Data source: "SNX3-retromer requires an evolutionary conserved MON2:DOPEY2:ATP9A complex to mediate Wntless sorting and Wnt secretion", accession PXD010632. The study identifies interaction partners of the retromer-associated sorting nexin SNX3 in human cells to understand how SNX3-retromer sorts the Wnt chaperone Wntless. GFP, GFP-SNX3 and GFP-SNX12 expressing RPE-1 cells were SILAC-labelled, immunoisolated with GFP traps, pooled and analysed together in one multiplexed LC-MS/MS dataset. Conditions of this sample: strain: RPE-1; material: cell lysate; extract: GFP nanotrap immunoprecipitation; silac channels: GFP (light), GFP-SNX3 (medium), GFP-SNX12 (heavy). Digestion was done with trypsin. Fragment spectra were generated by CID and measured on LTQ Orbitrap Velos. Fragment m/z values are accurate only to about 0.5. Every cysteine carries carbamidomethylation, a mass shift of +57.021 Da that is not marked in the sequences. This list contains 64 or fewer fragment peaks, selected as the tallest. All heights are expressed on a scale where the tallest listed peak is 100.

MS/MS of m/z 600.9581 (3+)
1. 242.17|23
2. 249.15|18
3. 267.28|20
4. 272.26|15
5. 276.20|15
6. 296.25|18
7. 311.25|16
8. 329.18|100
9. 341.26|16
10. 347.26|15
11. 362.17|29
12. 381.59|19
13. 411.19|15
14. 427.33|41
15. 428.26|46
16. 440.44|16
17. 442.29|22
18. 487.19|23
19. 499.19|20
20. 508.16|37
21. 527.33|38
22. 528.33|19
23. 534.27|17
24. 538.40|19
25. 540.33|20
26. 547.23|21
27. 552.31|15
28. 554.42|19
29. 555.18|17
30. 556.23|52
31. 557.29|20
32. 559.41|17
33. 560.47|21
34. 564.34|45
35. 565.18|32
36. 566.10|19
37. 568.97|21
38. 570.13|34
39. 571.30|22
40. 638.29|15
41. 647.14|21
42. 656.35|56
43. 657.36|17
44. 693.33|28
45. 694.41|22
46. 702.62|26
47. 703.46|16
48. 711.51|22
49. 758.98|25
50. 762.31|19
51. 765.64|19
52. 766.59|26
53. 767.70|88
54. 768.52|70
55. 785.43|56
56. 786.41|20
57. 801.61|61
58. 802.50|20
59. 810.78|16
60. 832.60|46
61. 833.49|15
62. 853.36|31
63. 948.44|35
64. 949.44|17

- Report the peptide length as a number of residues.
  Its length is 14 residues.

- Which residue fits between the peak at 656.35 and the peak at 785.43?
  The gap amounts to 129.08; the matching residue is glutamate (E) at residue mass 129.04.

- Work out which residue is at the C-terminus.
  Arginine, written R.

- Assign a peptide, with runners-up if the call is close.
    HELQANCYEEVK[Label:2H(4)]DR[Label:13C(6)]: very strong, 99%

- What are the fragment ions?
  y2+ 296.25
b6++ 347.26
b3-H2O+ 362.17
y3-NH3+ 411.19
b7++ 427.33
y3+ 428.26
b4+ 508.16
y4+ 527.33
b9-H2O++ 564.34
y5+ 656.35
y5+ M+1 657.36
b6+ 693.33
y11++ 711.51
y12++ 767.70
y6+ 785.43
y6+ M+1 786.41
b13++ 810.78
y13++ 832.60
b7+ 853.36
y7+ 948.44
y7+ M+1 949.44

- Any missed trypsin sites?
  No missed sites.

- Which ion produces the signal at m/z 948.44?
  The ion y7+ gives the peak at m/z 948.44; it corresponds to the last 7 residues (YEEVKDR), charge 1+.

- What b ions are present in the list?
  b4, b6, b7 and b13.

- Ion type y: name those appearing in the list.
  y2, y3, y4, y5, y6, y7, y11, y12 and y13.